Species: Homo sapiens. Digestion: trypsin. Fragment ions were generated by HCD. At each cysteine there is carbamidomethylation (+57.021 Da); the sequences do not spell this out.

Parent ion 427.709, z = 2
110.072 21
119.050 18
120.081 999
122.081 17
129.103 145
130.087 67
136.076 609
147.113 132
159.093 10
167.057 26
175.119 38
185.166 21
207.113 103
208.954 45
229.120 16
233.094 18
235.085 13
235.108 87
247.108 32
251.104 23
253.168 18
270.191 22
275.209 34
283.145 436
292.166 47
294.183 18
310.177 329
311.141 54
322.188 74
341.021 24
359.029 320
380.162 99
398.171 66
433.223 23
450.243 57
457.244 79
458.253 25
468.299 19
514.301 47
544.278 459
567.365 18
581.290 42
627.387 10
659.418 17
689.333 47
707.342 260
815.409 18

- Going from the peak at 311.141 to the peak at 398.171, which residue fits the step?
  Delta = 87.030; match: serine (S) (residue mass 87.032).

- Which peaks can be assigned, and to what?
  147.11 y1, 310.18 y2, 457.24 y3, 544.28 y4, 707.34 y5, 311.14 b2, 398.17 b3, 129.10 y1-H2O, 130.09 y1-NH3, 292.17 y2-H2O, 689.33 y5-H2O, 380.16 b3-H2O, 283.15 a2, 207.11 SF-CO internal, 233.09 YS-H2O internal, 235.11 SF internal, 251.10 YS internal, 120.08 immonium F, 136.08 immonium Y

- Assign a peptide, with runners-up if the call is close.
  FYSFYK (99%)

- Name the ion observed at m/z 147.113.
  Peak m/z 147.113 -> y1: the last residue (K), charge 1+.

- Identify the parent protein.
  Acyl-CoA-binding domain-containing protein 5 (ACBD5, Q5T8D3), residues 71 to 76.

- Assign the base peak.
  That's immonium F at m/z 120.081, in other words the immonium ion of phenylalanine.

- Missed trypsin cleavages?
  No site was missed.